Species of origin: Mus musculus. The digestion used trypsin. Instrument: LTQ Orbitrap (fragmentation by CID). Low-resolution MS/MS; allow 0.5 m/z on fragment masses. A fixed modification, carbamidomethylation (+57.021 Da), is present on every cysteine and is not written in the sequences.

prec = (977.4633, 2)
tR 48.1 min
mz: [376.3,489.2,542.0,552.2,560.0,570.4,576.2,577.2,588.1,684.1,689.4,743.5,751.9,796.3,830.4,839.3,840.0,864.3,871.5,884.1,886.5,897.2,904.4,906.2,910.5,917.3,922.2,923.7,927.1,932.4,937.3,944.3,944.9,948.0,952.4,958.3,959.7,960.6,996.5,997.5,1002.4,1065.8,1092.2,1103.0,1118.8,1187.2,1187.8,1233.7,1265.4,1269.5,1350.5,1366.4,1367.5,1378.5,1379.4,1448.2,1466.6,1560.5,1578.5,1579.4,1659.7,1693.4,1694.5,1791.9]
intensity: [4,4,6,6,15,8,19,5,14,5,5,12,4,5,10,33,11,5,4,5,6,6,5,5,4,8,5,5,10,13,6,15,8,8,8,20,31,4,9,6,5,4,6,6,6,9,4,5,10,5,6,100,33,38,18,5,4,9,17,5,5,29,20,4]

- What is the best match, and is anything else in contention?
  YLSSHPCICFISIDNK
Est. probability: 99%

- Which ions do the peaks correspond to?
  y_4 = 489.2 | y_5 = 576.2 | y_8 = 996.5 | y_10 = 1269.5 | y_11 = 1366.4 | y_14^2 = 839.3 | b_5 = 588.1 | b_8 = 958.3 | b_10 = 1265.4 | b_11 = 1378.5 | b_13 = 1578.5 | y_12-H2O^2 = 743.5 | y_14-H2O = 1659.7 | y_14-H2O^2 = 830.4 | b_13-H2O = 1560.5 | a_11 = 1350.5 | a_5 or b_9^2 = 560.0 | y_5 13C = 577.2 | y_8 13C = 997.5 | y_11 13C = 1367.5 | b_11 13C = 1379.4 | b_13 13C = 1579.4

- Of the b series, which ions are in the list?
  b5, b8, b10, b11 and b13.